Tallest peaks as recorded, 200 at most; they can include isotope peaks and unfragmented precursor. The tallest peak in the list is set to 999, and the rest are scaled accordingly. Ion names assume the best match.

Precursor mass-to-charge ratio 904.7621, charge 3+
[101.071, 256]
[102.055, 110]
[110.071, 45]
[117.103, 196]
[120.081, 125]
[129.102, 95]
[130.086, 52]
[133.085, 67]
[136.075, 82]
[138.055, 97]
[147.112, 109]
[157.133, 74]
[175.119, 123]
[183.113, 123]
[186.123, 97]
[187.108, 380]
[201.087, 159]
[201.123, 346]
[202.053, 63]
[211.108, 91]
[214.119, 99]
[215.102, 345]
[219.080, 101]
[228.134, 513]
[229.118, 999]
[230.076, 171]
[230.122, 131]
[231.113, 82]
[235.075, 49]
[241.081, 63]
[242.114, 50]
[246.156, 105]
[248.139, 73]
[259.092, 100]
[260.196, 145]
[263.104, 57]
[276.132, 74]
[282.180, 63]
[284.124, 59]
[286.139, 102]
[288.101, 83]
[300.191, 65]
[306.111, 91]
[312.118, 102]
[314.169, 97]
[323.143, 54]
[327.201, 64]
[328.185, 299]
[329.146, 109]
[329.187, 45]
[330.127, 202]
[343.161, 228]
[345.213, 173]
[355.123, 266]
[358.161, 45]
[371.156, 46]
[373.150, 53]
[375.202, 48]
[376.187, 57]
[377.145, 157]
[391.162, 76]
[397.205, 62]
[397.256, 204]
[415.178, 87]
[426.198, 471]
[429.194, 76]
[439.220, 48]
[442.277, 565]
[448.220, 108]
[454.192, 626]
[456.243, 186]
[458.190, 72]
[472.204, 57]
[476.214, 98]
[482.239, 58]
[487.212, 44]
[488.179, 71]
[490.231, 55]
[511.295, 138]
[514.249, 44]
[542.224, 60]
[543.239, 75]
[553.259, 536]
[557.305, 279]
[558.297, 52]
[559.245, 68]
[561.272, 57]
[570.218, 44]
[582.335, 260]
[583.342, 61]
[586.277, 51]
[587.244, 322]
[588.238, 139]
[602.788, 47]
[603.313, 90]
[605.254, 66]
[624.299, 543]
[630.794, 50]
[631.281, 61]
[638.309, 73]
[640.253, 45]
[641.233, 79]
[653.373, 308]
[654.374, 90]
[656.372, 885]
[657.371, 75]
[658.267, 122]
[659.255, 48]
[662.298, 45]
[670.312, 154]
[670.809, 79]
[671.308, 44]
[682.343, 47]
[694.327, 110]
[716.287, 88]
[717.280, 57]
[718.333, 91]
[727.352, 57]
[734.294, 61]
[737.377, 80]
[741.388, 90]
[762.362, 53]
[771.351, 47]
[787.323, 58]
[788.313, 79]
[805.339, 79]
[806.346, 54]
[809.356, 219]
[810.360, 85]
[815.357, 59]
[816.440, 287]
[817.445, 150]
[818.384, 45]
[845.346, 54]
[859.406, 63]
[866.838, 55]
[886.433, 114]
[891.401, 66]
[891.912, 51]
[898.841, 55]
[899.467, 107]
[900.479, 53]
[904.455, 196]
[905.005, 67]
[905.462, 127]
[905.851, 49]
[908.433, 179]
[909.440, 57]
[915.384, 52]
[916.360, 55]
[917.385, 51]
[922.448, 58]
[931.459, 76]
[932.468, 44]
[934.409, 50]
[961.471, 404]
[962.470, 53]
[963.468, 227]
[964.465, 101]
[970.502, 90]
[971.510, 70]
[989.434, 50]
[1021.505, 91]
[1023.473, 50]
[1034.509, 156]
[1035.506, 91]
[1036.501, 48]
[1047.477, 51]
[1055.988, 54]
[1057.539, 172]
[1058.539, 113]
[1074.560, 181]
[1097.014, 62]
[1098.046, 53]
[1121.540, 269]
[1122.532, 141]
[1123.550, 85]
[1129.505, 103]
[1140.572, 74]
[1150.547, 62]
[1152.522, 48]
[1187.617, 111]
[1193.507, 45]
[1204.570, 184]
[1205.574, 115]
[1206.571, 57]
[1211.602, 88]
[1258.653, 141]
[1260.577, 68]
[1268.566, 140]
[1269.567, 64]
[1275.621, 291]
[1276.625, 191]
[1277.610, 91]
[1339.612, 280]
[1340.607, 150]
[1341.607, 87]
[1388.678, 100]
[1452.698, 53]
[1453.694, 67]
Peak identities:
147.112 y(1) +K
260.196 y(2) +L
397.256 y(3) +H
511.295 y(4) +N
582.335 y(5) +A
653.373 y(6) +A
816.440 y(7) +Y
963.468 y(8) +M(ox)
482.239 y(8)(2+)
1034.509 y(9) +A
1121.540 y(10) +S
561.272 y(10)(2+)
1268.566 y(11) +M(ox)
1339.612 y(12) +A
670.312 y(12)(2+)
1452.698 y(13) +I
762.362 y(14)(2+) +A
891.401 y(16)(2+) +EE
229.118 b(2) +LD
328.185 b(3) +V
456.243 b(4) +Q
603.313 b(5) +F
718.333 b(6) +D
931.459 b(8) +NV
1260.577 b(11) +EEA
129.102 y(1)-H2O
130.086 y(1)-NH3
899.467 y(8)-CH4SO
970.502 y(9)-CH4SO
1057.539 y(10)-CH4SO
1204.570 y(11)-CH4SO
1275.621 y(12)-CH4SO
638.309 y(12)-CH4SO(2+)
818.384 y(15)-NH3(2+)
211.108 b(2)-H2O
439.220 b(4)-NH3
815.357 b(7)-NH3
201.123 a(2)
300.191 a(3)
288.101 internal AM(ox)S-H2O
306.111 internal AM(ox)S
312.118 internal EEA-H2O
314.169 internal EAI
323.143 internal ANH
329.146 internal DNV
330.127 internal EEA
343.161 internal DVQ
358.161 internal VEE
375.202 internal VQF
377.145 internal FDN
391.162 internal QFD
429.194 internal VEEA
458.190 internal DNVE
472.204 internal NVEE
476.214 internal FDNV
490.231 internal DVQF
101.071 imm Q
102.055 imm E
110.071 imm H
120.081 imm F
136.075 imm Y
230.122 b(2)+i
329.187 b(3)+i
583.342 y(5)+i
654.374 y(6)+i
670.809 y(12)(2+)+i
671.308 y(12)(2+)+2i
817.445 y(7)+i
932.468 b(8)+i
964.465 y(8)+i
971.510 y(9)-CH4SO+i
1035.506 y(9)+i
1036.501 y(9)+2i
1058.539 y(10)-CH4SO+i
1205.574 y(11)-CH4SO+i
1206.571 y(11)-CH4SO+2i
1269.567 y(11)+i
1276.625 y(12)-CH4SO+i
1340.607 y(12)+i
1341.607 y(12)+2i
1453.694 y(13)+i
Best candidate: LDVQFDNVEEAIAM(ox)SAM(ox)YAANHLK (prob. 99%)
PTMs: oxidation on M14 and oxidation on M17 | Elemental formula: C117H182N30O40S2 | Theoretical neutral mass: 2711.2571 Da | Precursor error: +2.7 ppm | Bonds covered: 20 of 23 | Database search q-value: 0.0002 | Precursor neutral mass: 2711.264 Da | Order not shown by the fragments: L1-D2, N7-V8

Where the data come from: Enzyme: trypsin. The measurements used Q Exactive HF as the mass spectrometer and HCD for fragmentation.